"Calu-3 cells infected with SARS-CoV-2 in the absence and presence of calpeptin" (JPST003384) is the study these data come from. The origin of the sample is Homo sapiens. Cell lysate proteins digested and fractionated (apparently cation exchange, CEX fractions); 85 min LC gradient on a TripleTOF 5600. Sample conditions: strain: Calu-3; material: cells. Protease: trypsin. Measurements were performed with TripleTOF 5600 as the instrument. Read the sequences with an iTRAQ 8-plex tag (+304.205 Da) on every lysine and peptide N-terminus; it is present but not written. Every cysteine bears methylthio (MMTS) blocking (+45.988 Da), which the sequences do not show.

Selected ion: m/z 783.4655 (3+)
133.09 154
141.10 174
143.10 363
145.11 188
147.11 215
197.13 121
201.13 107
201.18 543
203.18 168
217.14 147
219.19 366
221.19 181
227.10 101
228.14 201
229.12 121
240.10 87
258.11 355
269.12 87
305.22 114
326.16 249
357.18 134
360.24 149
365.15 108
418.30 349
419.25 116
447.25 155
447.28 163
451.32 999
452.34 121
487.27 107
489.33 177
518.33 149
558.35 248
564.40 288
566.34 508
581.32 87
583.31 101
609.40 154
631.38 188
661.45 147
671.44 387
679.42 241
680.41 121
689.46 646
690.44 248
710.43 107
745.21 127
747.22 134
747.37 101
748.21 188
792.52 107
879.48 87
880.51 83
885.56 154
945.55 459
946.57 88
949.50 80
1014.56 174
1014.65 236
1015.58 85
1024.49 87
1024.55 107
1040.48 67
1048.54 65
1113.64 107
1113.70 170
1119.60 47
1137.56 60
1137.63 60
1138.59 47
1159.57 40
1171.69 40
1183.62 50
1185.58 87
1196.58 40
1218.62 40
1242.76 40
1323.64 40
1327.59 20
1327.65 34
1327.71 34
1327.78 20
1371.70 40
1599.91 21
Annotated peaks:
- y1, 451.32
- y2, 566.34
- y3, 679.42
- y4, 792.52
- b1, 418.30
- b2, 489.33
- b4, 689.46
- b6, 885.56
- b8, 1113.70
- b3-H2O, 558.35
- b4-H2O, 671.44
- internal EVQ, 357.18
- cleaved tag, 305.22
Match: IASLPVEVQEVSLLDK
Reliability: confident
Mods: only the fixed ones; Monoisotopic mass: 2347.3824 Da; Explained intensity: 31%; Bond coverage: 9 of 15; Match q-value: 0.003; Taxon: Homo sapiens; Precursor neutral mass: 2347.375 Da; Order not fixed by the main ion series: S3-L4, P5-V6, E7-V8, Q9-S12